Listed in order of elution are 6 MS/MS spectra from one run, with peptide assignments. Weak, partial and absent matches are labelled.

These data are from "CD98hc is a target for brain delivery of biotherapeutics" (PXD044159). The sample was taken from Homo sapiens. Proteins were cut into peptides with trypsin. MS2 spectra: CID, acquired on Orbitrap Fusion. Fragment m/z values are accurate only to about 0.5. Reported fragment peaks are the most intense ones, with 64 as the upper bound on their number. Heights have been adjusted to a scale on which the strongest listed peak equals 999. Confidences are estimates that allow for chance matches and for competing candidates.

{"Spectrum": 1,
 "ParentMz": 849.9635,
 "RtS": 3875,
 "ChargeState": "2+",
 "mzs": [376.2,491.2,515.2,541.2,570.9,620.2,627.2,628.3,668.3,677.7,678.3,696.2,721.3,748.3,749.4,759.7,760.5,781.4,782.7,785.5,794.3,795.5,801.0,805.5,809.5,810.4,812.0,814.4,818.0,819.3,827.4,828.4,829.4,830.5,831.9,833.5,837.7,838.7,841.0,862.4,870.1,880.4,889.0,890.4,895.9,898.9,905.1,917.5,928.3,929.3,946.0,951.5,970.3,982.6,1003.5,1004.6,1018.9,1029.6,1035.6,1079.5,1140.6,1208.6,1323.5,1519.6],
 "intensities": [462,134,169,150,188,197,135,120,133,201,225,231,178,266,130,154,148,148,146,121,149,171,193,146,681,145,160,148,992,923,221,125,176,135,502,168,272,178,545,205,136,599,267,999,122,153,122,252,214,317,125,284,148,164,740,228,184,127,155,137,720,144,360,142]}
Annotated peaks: y6 = 890.4, y5 = 819.3, y7 = 1003.5, y8 = 1140.6, b8 = 809.5, b9 = 880.4, precursor-H2O^2 = 841.0, y1 = 376.2, b13 = 1323.5, b10 = 951.5, y4 = 748.3, b7 = 696.2, y7 iso1 = 1004.6, b7-H2O = 678.3, b9-H2O = 862.4, y3 = 620.2, y8^2 = 570.9, y11^2 = 721.3, b6-H2O = 541.2, a8 = 781.4, b8 iso1 = 810.4, b12 = 1208.6, b11 = 1079.5, y2 = 491.2, a7 = 668.3, y4 iso1 = 749.4
Peptide call: SGLTSLHLAAQEDK(+229.16)
Assignment confidence: 0.99
Precursor error: -1.6 ppm
Cleavages seen: 9 of 13
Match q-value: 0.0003

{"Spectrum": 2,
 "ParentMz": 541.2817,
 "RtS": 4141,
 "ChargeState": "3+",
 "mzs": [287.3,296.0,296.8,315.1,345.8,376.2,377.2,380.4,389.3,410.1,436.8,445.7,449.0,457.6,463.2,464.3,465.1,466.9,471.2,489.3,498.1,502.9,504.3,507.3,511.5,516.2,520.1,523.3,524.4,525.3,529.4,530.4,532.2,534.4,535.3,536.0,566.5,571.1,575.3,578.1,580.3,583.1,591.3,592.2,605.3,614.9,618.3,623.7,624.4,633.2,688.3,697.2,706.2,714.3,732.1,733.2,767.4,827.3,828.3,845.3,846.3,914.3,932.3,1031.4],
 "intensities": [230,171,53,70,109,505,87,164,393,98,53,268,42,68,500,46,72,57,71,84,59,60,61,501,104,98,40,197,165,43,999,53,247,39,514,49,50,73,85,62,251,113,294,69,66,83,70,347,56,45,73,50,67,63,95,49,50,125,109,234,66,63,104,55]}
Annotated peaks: precursor-H2O^3 = 535.3, y1 = 376.2, b9-H2O^2 = 507.3, y2 = 463.2, y5^2 = 389.3, b11^2 = 623.7, y3 = 591.3, y6^2 = 445.7, b10^2 = 580.3, b7 = 845.3, b7-H2O = 827.3, b5-H2O = 583.1, y4^2 = 345.8, y7^2 = 511.5, b8 = 932.3, b9^2 = 516.2, b6 = 732.1, y1 iso1 = 377.2, y8^2 = 575.3, b11-H2O^2 = 614.9, b10-H2O^2 = 571.1, y3 iso1 = 592.2, b8-H2O^2 = 457.6, b7 iso1 = 846.3, b8-H2O = 914.3, b9 = 1031.4, y10^2 = 697.2, b6 iso1 = 733.2, y2 iso1 = 464.3
Peptide call: EVDEQMLSVQSK(+229.16)
Assignment confidence: 0.99
Precursor error: +0.1 ppm
Cleavages seen: 9 of 11
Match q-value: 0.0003

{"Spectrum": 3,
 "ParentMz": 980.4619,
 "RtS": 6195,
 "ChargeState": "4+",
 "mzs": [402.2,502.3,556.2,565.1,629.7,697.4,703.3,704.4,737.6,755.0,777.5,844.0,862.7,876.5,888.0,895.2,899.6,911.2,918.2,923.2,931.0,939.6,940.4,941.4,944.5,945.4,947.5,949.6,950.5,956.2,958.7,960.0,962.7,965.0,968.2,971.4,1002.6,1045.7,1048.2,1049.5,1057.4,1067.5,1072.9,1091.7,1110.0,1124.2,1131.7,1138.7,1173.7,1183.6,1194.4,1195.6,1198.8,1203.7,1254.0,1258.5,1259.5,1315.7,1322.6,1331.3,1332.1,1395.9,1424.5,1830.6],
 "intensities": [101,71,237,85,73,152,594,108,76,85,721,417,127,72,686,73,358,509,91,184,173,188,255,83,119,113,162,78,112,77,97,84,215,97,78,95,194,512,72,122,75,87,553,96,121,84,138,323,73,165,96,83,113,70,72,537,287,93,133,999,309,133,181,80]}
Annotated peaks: y27^2 = 1331.3, y15^2 = 777.5, y27^3 = 888.0, b5 = 703.3, y33^3 = 1072.9, b11 = 1258.5, y21^2 = 1045.7, y18^2 = 911.2, y23^2 = 1138.7, b11 iso1 = 1259.5, b4 = 556.2, y29^2 = 1424.5, y28^3 = 931.0, b23^2 = 1183.6, y21^3 = 697.4, y28^2 = 1395.9, y17^2 = 862.7, y22^2 = 1110.0, b8 = 944.5, b5 iso1 = 704.4, b2 = 402.2, y19^2 = 968.2, y11 = 1173.7, b11^2 = 629.7, y9^2 = 502.3
Peptide call: (+229.16)-GDPGFP(+15.99)GAQGEP(+15.99)GSQGEPGDPGLP(+15.99)GPP(+15.99)GLSIGDGDQRR
Assignment confidence: 0.35
Other possibilities: none of these 0.65

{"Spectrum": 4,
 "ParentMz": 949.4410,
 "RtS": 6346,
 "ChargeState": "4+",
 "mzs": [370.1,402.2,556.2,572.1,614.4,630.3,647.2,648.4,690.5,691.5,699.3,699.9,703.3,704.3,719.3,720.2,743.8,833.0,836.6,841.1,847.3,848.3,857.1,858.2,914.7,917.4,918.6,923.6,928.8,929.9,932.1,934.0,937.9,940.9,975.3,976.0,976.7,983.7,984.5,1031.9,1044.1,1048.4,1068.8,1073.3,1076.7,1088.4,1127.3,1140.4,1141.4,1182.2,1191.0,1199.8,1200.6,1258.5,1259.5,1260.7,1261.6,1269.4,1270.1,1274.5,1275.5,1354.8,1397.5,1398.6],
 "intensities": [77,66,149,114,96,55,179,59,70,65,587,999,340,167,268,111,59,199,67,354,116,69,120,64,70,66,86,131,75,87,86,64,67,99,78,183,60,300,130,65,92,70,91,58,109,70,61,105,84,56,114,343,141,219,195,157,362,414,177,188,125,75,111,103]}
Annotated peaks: y14^2 = 699.3, y26^2 = 1261.6, y17^2 = 841.1, b23^2 = 1199.8, y20^2 = 983.7, b5 = 719.3, b11 = 1274.5, y6 = 647.2, b11 iso1 = 1275.5, y8 = 847.3, b4 or y5-H2O = 572.1, b5 iso1 = 720.2, y14 = 1397.5, y22^2 = 1076.7, y23^2 = 1140.4, y14 iso1 = 1398.6, y12^2 = 614.4, b9 = 1088.4, y8 iso1 = 848.3, b2 = 402.2, y6 iso1 = 648.4, y6-NH3 = 630.3
Peptide call: (+229.16)-GDP(+15.99)GFP(+15.99)GAQGEPGSQGEP(+15.99)GDP(+15.99)GLP(+15.99)GPP(+15.99)GLSIGDGDQR
Assignment confidence: 0.10
Other possibilities: (+229.16)-GDP(+15.99)GFP(+15.99)GAQGEP(+15.99)GSQGEP(+15.99)GDPGLP(+15.99)GPP(+15.99)GLSIGDGDQR 0.10; (+229.16)-GDP(+15.99)GFP(+15.99)GAQGEP(+15.99)GSQGEPGDP(+15.99)GLP(+15.99)GPP(+15.99)GLSIGDGDQR 0.10; (+229.16)-GDPGFP(+15.99)GAQGEP(+15.99)GSQGEP(+15.99)GDP(+15.99)GLP(+15.99)GPP(+15.99)GLSIGDGDQR 0.05; none of these 0.65

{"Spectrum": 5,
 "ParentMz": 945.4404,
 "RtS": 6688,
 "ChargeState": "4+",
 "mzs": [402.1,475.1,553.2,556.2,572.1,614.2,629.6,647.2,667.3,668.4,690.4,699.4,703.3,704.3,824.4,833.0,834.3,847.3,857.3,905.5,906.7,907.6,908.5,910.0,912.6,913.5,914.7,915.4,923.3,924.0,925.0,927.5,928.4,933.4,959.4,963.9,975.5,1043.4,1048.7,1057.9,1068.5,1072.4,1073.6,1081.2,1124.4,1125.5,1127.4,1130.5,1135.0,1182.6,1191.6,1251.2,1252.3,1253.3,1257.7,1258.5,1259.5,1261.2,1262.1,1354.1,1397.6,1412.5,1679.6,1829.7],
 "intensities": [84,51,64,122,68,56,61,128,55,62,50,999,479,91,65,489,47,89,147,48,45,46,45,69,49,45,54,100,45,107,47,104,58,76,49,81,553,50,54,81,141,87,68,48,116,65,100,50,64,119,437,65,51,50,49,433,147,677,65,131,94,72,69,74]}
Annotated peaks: none made
Peptide call: unidentified

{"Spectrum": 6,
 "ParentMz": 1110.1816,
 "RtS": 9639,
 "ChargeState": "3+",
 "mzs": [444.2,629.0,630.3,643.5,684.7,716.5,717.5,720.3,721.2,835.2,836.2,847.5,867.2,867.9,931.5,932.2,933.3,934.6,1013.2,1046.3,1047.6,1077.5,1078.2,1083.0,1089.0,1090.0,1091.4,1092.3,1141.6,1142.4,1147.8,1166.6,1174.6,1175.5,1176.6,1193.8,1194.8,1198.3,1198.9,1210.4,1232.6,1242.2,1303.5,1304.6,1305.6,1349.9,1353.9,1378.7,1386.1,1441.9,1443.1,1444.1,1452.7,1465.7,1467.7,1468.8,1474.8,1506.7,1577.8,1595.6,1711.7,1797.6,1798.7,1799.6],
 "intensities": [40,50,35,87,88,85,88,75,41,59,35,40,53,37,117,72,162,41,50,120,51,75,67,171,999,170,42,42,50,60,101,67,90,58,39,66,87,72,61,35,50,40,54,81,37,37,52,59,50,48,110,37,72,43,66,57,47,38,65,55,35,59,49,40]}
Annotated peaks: y9 = 933.3, y10 = 1046.3, b14^2 = 931.5, y25^2 = 1443.1, b8 = 1147.8, b10^2 = 716.5, y12 = 1304.6, b4 = 720.3, b16^2 = 1077.5, y13 = 1467.7, b26^2 = 1577.8, y24^2 = 1378.7, y13 iso1 = 1468.8, y19^2 = 1091.4, b4 iso1 = 721.2, b19^2 = 1242.2, b2 = 444.2, b24^2 = 1506.7, y12 iso1 = 1305.6, y6 = 630.3, y15 = 1711.7
Peptide call: (+229.16)-VDEFPLC(+57.02)GHM(+15.99)VSDEYEQ(+0.98)LSSEALEAAR
Assignment confidence: 0.70
Other possibilities: (+229.16)-VDEFP(+15.99)LC(+57.02)GHMVSDEYEQ(+0.98)LSSEALEAAR 0.05; none of these 0.25